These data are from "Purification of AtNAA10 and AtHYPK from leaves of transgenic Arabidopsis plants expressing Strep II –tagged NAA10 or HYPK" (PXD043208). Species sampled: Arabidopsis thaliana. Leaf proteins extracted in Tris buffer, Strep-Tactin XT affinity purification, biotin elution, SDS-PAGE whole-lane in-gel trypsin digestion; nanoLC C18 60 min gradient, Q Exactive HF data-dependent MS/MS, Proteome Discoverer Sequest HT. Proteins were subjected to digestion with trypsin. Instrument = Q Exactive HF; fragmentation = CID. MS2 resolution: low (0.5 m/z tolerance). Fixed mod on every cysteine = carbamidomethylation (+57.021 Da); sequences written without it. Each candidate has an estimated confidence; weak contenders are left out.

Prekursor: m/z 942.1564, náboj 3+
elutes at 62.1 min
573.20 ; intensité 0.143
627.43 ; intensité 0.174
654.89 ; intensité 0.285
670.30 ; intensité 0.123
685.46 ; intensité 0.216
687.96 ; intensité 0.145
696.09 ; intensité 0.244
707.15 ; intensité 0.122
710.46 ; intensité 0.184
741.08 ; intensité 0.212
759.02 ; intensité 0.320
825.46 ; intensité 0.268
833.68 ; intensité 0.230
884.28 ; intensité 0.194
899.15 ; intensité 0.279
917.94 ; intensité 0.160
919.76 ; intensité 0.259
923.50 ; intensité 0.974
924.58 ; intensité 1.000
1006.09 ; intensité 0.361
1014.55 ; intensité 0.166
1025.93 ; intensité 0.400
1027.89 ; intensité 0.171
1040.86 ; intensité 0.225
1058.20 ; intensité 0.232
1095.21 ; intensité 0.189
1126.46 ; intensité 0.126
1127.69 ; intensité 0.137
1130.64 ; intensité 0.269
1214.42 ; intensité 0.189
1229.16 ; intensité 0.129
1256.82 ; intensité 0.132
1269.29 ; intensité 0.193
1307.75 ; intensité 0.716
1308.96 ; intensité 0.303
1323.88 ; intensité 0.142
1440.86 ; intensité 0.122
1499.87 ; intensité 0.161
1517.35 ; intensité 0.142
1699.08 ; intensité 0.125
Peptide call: IKDEDIVTLVDQFPGQSIDFFGALR selected as M+1
How sure: 85%
Next best: something unlisted (15%)
Modifications: none
Chemical formula: C129H199N31O40
Calculated mass: 2822.4491 Da
Explained intensity: 25%
Bond coverage: 6 of 24
Precursor neutral mass: 2823.447 Da (M+1 peak)
Order taken from the database: I1-V7, T8-L9, V10-Q12, P14-I18, F20-R25
Peak assignments: y6 = 710.46 | y7 +D = 825.46 | y12 = 1307.75 | y16^2+ = 899.15 | y18^2+ +TL = 1006.09 | b12^2+ = 685.46 | b13^2+ +F = 759.02 | b13-NH3 = 1499.87